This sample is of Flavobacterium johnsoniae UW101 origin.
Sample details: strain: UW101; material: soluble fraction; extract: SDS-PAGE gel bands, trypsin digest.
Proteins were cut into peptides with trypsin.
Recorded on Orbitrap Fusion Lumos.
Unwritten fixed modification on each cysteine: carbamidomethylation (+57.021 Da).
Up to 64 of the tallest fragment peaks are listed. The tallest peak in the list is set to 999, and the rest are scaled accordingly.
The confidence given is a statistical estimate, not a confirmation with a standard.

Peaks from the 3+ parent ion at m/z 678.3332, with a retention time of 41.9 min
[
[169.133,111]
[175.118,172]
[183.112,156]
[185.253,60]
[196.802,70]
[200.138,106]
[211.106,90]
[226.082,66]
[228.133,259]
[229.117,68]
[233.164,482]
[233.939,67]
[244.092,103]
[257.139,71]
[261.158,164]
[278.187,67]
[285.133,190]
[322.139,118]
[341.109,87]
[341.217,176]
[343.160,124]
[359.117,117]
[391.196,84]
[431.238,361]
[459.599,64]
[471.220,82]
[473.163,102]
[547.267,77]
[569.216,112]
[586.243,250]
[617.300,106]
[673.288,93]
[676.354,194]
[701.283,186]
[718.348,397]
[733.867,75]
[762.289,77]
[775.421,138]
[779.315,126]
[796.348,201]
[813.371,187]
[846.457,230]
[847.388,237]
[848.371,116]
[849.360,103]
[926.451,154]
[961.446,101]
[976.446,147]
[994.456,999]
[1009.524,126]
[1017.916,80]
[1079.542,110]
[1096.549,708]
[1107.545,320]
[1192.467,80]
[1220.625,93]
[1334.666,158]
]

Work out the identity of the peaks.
[(431.238, "y3"), (617.300, "y5"), (718.348, "y6"), (847.388, "y7"), (994.456, "y8"), (1107.545, "y9"), (1220.625, "y10"), (1334.666, "y11"), (228.133, "b2"), (471.220, "b4"), (586.243, "b5"), (813.371, "b7"), (926.451, "b8"), (976.446, "y8-H2O"), (211.106, "b2-NH3"), (569.216, "b5-NH3"), (796.348, "b7-NH3"), (200.138, "a2"), (226.082, "internal NE-H2O"), (229.117, "internal DI"), (233.164, "internal IF-CO"), (244.092, "internal NE"), (257.139, "internal HF-CO"), (261.158, "internal IF"), (285.133, "internal HF"), (341.109, "internal END-H2O"), (341.217, "internal INL"), (343.160, "internal NDI"), (359.117, "internal END"), (473.163, "internal NEND")]

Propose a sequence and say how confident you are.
{"INENDINLIFETADHFK": "secure"}

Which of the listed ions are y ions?
y3, y5, y6, y7, y8, y9, y10 and y11.